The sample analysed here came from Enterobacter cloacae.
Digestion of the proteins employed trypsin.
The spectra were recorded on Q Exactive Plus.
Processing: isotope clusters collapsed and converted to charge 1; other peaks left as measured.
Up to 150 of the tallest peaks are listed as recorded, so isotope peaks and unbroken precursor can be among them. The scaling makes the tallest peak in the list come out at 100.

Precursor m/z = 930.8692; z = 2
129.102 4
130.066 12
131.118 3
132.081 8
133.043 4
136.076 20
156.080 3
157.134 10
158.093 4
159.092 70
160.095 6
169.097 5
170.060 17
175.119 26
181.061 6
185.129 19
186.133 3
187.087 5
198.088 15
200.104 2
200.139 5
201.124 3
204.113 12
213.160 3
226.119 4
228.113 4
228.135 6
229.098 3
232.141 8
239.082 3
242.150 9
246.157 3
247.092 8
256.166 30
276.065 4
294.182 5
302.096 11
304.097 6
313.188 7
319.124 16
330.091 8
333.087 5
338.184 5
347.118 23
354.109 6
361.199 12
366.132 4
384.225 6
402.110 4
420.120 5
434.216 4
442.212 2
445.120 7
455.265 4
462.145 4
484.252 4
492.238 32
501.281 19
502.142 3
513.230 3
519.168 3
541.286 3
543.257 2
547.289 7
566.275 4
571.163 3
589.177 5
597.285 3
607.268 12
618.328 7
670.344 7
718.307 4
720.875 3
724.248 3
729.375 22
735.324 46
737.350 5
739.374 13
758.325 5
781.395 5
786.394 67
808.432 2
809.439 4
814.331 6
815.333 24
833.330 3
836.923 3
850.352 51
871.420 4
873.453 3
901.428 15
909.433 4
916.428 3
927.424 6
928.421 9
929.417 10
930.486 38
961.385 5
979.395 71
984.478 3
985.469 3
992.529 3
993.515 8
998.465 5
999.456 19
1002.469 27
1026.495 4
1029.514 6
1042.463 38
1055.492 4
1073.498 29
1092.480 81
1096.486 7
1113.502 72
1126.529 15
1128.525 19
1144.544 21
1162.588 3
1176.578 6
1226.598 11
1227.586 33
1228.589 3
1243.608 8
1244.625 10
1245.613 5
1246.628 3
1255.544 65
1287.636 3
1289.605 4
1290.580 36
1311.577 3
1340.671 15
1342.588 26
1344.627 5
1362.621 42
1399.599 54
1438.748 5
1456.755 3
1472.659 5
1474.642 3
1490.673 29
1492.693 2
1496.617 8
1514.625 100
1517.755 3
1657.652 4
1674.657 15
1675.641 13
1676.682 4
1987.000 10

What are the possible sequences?
WC[Carbamidomethyl]DGSYLEDQDMWR, near certain, 99%

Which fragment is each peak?
175.119 -> y1 +R | 361.199 -> y2 +W | 492.238 -> y3 +M | 607.268 -> y4 +D | 735.324 -> y5 +Q | 850.352 -> y6 +D | 979.395 -> y7 +E | 1092.480 -> y8 +L | 1255.544 -> y9 +Y | 1342.588 -> y10 +S | 1399.599 -> y11 +G | 1514.625 -> y12 +D | 1674.657 -> y13 +C[Carbamidomethyl] | 347.118 -> b2 +WC[Carbamidomethyl] | 462.145 -> b3 +D | 519.168 -> b4 +G | 158.093 -> y1-17 | 833.330 -> y6-17 | 961.385 -> y7-18 | 1496.617 -> y12-18 | 319.124 -> a2 | 276.065 -> int C[Carbamidomethyl]D | 333.087 -> int C[Carbamidomethyl]DG | 420.120 -> int C[Carbamidomethyl]DGS | 133.043 -> imm C(cam) | 136.076 -> imm Y | 159.092 -> imm W | 160.095 -> imm W isotope | 1675.641 -> y13 isotope

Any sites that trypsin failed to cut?
Missed sites: 0.

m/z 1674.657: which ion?
The signal at m/z 1674.657 is annotated y13: the last 13 residues (CDGSYLEDQDMWR), charge 1+.

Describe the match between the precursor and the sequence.
By calculation the m/z is 930.8694, which means an error of -0.3 ppm.

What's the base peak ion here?
m/z: 1514.625 | Ion: y12 | Description: the last 12 residues (DGSYLEDQDMWR), charge 1+